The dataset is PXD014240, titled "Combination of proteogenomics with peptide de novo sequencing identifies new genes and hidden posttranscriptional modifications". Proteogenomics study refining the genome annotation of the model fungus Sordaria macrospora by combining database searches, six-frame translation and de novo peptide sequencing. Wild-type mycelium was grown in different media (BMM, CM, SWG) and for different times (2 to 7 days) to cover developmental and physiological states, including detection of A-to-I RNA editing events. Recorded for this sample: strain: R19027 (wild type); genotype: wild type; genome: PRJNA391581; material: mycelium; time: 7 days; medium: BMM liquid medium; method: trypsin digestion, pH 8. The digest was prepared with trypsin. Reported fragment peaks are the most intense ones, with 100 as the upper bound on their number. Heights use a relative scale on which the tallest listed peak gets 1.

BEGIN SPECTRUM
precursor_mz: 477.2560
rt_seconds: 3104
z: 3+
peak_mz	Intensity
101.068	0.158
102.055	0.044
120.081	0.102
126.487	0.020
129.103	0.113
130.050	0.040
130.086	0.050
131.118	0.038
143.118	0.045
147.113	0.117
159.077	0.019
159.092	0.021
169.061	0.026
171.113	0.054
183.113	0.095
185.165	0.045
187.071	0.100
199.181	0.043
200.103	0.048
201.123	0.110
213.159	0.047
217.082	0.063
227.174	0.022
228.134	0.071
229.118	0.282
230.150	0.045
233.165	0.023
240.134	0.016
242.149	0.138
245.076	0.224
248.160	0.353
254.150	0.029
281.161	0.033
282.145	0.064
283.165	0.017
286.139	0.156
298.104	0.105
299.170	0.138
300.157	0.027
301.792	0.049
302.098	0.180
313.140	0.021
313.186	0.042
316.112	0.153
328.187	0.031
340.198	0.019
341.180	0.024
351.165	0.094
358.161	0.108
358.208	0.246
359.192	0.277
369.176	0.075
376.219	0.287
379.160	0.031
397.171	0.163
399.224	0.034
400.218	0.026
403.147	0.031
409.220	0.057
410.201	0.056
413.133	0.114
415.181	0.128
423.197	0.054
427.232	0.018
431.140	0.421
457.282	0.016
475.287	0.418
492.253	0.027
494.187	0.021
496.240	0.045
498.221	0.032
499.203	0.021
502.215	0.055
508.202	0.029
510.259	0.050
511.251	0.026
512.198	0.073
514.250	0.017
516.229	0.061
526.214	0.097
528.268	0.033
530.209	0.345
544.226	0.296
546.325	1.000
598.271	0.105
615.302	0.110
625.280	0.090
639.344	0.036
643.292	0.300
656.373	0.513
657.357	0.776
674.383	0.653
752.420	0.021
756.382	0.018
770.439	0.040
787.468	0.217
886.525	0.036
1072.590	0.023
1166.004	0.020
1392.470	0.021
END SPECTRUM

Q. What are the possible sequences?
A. IDEGEVLQAVQTK
Est. probability: 99%
Alternatives: none

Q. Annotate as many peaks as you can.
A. y5 at 546.325; y6-NH3 at 657.357; y6 at 674.383; y6-H2O at 656.373; int DEGE at 431.140; y4 at 475.287; y2 at 248.160; b6 at 643.292; b5 at 544.226; y3 at 376.219; b2 at 229.118; y3-NH3 at 359.192; y3-H2O at 358.208; int DE at 245.076; y7 at 787.468; int DEG at 302.098; b4-H2O at 397.171; int GEV at 286.139; int EGE at 316.112; int LQ at 242.149; int QAV at 299.170; b4 at 415.181; y1 at 147.113; y1-H2O at 129.103; a6 at 615.302; a2 at 201.123; b3 at 358.161; int EGE-H2O at 298.104; int EG at 187.071; b5-H2O at 526.214; b6-H2O at 625.280; int VQ at 228.134; int DE-CO at 217.082; a5 at 516.229; int AV at 171.113; y1-NH3 at 130.086; int QA at 200.103; int VL at 213.159; int VL-CO at 185.165; y2-H2O at 230.150; int AV-CO at 143.118; E immonium at 102.055; int LQA at 313.186; y7-NH3 at 770.439; int GEVL at 399.224; int EG-H2O at 169.061; int AVQT at 400.218; y10 at 1072.590; int EG-CO at 159.077; int QAVQ at 427.232; b7 at 756.382

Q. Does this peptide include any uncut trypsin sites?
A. No.

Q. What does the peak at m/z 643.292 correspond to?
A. Peak m/z 643.292 -> b6: the first 6 residues (IDEGEV), charge 1+.

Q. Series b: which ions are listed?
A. b2, b3, b4, b5, b6 and b7.